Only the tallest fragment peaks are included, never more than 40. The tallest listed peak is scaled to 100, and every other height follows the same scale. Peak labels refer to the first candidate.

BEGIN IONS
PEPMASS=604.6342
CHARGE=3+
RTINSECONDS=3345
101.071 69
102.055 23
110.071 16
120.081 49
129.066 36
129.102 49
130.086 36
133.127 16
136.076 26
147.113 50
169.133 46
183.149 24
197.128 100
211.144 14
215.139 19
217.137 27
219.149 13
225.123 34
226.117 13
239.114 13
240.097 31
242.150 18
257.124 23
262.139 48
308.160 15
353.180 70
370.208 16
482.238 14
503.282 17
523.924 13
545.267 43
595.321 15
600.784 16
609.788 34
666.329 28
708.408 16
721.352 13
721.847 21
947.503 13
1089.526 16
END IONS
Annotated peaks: 197.128 -> a2+ | 353.180 -> b3+ | 101.071 -> immonium Q | 147.113 -> y1+ | 129.102 -> y1-H2O+ | 262.139 -> y2+ | 545.267 -> y9++ | 130.086 -> y1-NH3+ | 225.123 -> b2+ | 609.788 -> y10++ | 666.329 -> y11++ | 257.124 -> internal QQ | 102.055 -> immonium E | 721.847 -> y12-NH3++ | 242.150 -> internal IQ | 503.282 -> y4+ | 370.208 -> internal IQQ | 600.784 -> y10-H2O++ | 1089.526 -> y9+ | 721.352 -> y12-H2O++
Possible sequences:
1) (-17.03)-QIQQLESNNRDLQDK | 99%
PTMs: cyclisation to pyroglutamate on the N-terminus; Precursor mass error: -0.1 ppm; Backbone bonds with an ion: 8 of 14; Precursor neutral mass: 1810.881 Da

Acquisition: Biological source: Homo sapiens. The sample: material: T lymphocyte nuclei; extract: TiO2 phosphopeptide enrichment; silac mix: resting vs IL-2 stimulated 5 min. The digestion used trypsin. Fragmentation = HCD.